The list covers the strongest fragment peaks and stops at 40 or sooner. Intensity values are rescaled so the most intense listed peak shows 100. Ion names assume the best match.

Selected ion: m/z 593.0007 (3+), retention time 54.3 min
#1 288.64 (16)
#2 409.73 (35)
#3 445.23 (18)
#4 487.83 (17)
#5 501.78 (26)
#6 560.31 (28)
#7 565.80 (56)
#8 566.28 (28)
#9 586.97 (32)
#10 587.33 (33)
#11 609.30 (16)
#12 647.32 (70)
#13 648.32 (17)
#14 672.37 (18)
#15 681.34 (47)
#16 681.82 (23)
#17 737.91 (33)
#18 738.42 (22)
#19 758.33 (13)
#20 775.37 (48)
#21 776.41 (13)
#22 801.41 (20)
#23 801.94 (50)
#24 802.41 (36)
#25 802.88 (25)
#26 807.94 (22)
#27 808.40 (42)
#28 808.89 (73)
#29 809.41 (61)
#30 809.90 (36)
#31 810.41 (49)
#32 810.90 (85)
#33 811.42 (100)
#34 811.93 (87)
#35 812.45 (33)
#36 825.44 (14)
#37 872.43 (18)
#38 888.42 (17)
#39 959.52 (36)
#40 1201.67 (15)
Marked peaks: 560.31 y_5+, 647.32 y_6+ +S, 775.37 y_7+ +Q, 888.42 y_8+ +L, 959.52 y_9+ +A, 1201.67 y_11+ +LE, 288.64 b_2++ +[TMTpro]-RD, 409.73 b_4++ +LE, 501.78 b_6++ +AL, 565.80 b_7++ +Q, 609.30 b_8++ +S, 681.34 b_10++ +SG, 737.91 b_11++ +L, 801.94 b_12++ +Q, 758.33 y_7-NH3+, 801.41 b_4-NH3+, 872.43 b_5-NH3+, 445.23 b_5++ or y_8++, 672.37 b_3-NH3+ or b_10-H2O++, 587.33 precursor-H2O+++, 648.32 y_6+ isotope, 776.41 y_7+ isotope
Top hit: [TMTpro]-RDLEALQSSGLQR (99%)
Molecular formula: C68[13C]7H130N22[15N]2O25 | Theoretical neutral mass: 1775.9815 Da | Backbone bonds with an ion: 9 of 12 | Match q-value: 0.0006 | Neutral mass: 1775.980 Da | Residues whose order the peaks leave open: R1-D2, L3-E4, S9-G10

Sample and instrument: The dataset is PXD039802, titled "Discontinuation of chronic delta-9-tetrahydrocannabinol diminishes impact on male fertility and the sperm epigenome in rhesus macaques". The sample originates from Macaca mulatta. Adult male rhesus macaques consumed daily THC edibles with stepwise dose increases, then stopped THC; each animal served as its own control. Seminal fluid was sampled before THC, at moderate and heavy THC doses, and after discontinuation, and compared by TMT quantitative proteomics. The enzyme used for digestion was trypsin. The measurements were made on Orbitrap Fusion. The fragment scans are low resolution (about ±0.5 m/z).